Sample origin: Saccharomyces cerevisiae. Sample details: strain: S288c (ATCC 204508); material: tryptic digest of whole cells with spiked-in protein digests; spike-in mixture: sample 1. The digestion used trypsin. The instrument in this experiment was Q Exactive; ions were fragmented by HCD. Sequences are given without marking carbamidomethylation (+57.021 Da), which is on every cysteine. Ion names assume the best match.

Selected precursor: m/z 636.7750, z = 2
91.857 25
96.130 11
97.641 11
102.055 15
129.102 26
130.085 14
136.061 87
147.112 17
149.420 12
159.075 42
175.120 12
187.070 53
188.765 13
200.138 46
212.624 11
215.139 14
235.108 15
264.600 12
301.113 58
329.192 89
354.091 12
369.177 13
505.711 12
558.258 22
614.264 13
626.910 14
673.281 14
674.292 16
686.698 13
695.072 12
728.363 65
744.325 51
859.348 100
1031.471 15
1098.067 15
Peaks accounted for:
* 175.120 = y1+
* 329.192 = y3+
* 558.258 = y5+
* 673.281 = y6+
* 744.325 = y7+
* 859.348 = y8+
* 187.070 = b2+
* 301.113 = b3+
* 159.075 = a2+
* 102.055 = immonium E
Suggested sequence: GENIDADNDGPR (99%)
Elemental formula: C49H77N17O23
Calculated monoisotopic mass: 1271.5378 Da
Precursor error: -1.9 ppm
From protein: Transcription regulatory protein SNF2 (SNF2, P22082)
Location: 1406-1417
Order not fixed by the main ion series: G1-E2, N8-D9, G10-P11